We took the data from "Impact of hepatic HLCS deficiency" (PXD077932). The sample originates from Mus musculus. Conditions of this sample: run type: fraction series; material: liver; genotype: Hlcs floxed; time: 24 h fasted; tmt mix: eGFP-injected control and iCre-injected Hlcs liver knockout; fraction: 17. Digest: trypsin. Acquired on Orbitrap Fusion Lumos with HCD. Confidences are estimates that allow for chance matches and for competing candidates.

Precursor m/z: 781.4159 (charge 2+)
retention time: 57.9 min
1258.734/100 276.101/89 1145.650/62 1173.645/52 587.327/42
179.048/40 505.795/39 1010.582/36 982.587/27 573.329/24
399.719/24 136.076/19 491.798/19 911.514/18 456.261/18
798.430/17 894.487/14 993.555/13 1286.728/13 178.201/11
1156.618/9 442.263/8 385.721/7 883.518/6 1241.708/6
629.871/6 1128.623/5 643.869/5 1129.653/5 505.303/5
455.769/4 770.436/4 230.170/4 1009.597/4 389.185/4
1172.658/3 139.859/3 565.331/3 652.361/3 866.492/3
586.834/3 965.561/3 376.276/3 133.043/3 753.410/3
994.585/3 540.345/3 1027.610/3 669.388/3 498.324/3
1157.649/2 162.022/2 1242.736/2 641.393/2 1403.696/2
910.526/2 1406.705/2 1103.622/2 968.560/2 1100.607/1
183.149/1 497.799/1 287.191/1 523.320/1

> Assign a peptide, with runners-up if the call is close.
(tmt)-GPREEIVYLPC(cam)
Est. probability: 99%

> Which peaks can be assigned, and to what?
[(1258.734, "a9"), (276.101, "y2"), (1145.650, "a8"), (1173.645, "b8"), (587.327, "b8²⁺"), (179.048, "y1"), (505.795, "b7²⁺"), (1010.582, "b7"), (982.587, "a7"), (399.719, "b5²⁺"), (136.076, "imm(Y)"), (911.514, "b6"), (456.261, "b6²⁺"), (798.430, "b5"), (894.487, "b6-NH3"), (993.555, "b7-NH3"), (1286.728, "b9"), (1156.618, "b8-NH3"), (883.518, "a6"), (643.869, "b9²⁺"), (770.436, "a5"), (230.170, "whole tag"), (389.185, "y3"), (652.361, "b4-NH3"), (133.043, "imm(C(cam))"), (540.345, "b3"), (669.388, "b4"), (641.393, "a4"), (287.191, "b1"), (523.320, "b3-NH3")]

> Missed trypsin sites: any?
1 in total, after R3.

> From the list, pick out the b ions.
b1, b3, b4, b5, b6, b7, b8 and b9.

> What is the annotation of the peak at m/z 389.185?
Ion: y3. m/z: 389.185. Corresponds to the last 3 residues (LPC), charge 1+.

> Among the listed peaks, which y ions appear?
y1, y2 and y3.